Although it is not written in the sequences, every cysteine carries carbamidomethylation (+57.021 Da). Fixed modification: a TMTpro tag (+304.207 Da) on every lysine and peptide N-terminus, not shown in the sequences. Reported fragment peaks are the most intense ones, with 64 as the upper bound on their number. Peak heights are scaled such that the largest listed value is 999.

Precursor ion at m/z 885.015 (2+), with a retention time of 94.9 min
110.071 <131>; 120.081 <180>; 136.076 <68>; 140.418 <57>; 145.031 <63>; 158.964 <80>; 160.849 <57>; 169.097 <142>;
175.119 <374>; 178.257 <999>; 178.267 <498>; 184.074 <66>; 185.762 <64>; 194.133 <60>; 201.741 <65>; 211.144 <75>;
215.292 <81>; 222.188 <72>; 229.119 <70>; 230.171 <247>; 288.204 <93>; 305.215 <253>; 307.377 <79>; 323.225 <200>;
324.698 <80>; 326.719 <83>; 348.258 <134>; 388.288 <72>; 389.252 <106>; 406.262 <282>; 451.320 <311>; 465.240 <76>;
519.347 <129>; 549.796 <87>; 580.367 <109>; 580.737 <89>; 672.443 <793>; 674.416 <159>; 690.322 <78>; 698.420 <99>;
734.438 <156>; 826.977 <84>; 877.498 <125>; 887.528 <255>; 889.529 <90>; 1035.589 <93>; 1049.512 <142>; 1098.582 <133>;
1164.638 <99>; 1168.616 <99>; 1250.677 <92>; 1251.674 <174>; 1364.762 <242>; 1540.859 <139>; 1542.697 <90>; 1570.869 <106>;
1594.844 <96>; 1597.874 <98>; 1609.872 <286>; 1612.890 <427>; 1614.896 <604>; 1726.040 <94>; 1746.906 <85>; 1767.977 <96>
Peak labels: imm F (120.081), y1 (175.119), y2 (288.204), intact tag (305.215), y3 (389.252), b1 (406.262), b2 (519.347), y6 (672.443), b4 (734.438), y9 (1035.589), b8 (1168.616), y11 (1250.677)
Candidate sequences: {"TLSQFTDALVTIR": 0.99}
Mods: only the fixed ones
Matched intensity: 25%
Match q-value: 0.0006
From protein: [Pyruvate dehydrogenase (acetyl-transferring)] kinase isozyme 2, mitochondrial (Pdk2, Q9JK42)
Residues: 108-120

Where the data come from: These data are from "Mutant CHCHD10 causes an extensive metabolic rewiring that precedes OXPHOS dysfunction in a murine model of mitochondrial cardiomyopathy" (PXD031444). Biological source: Mus musculus. Experimental condition: material: heart. The digestion used trypsin. Spectra were acquired by HCD fragmentation; the instrument was Orbitrap Fusion Lumos.